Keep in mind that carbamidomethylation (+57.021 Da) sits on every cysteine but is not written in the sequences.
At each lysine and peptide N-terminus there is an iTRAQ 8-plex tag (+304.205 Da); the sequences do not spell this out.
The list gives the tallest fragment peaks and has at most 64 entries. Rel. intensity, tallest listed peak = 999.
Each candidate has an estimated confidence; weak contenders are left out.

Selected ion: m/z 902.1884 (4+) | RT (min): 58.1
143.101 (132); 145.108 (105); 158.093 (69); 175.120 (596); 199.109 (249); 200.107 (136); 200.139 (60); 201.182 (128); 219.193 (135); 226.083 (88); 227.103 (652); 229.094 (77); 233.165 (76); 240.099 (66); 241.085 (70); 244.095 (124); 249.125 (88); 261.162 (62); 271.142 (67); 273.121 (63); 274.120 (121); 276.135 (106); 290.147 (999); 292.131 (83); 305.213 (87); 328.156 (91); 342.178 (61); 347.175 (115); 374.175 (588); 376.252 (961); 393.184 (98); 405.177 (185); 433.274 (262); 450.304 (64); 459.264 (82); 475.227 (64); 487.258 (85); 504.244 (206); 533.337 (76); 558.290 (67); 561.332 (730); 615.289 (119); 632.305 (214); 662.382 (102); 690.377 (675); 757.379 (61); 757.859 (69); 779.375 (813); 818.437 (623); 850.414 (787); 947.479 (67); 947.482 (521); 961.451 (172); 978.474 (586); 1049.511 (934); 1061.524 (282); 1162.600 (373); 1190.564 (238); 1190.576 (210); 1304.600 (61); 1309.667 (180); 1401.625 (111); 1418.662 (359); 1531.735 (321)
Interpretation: AGQEQENEGGNIFSGFTPEFLAQAFQVDDR (confident, 99%)
Modifications: only the fixed ones
Formula: C151[13C]7H233N42[15N]O54
Theoretical neutral mass: 3604.7013 Da
Mass error: +6.4 ppm
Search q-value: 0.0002
Observed mass: 3604.724 Da
Order not fixed by the main ion series: F13-E19
Annotated peaks: 290.15 -> y2, 376.25 -> b1, 1049.51 -> y9, 779.38 -> y6, 850.41 -> y7, 561.33 -> b3, 690.38 -> b4, 227.10 -> internal PE, 818.44 -> b5, 175.12 -> y1, 374.18 -> internal PEF, 978.47 -> y8, 1162.60 -> y10, 1418.66 -> b11, 1531.74 -> b12, 1061.52 -> b7, 433.27 -> b2, 199.11 -> internal TP, 1190.56 -> b8, 632.31 -> y5, 504.24 -> y4, 405.18 -> y3, 1309.67 -> y11, 961.45 -> y8-NH3, 244.10 -> internal EN, 274.12 -> internal FSG-H2O, 347.18 -> internal QAF, 1401.63 -> b11-NH3, 276.14 -> internal FQ, 662.38 -> a4, 249.13 -> internal FT, 226.08 -> internal EN-H2O, 305.21 -> whole tag, 487.26 -> internal PEFL, 292.13 -> internal FSG, 229.09 -> internal GGN, 233.17 -> internal IF-CO, 533.34 -> a3, 158.09 -> y1-NH3, 947.48 -> b6, 271.14 -> internal AQA, 273.12 -> y2-NH3, 261.16 -> internal IF, 1304.60 -> b10, 342.18 -> internal GGNI

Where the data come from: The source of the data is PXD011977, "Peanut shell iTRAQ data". Sample from Arachis hypogaea. The sample: run type: fraction series; material: shell; extract: high-pH reversed-phase peptide fraction; itraq channels: mixed treatment conditions. enzyme=trypsin. Instrument of acquisition: TripleTOF 5600.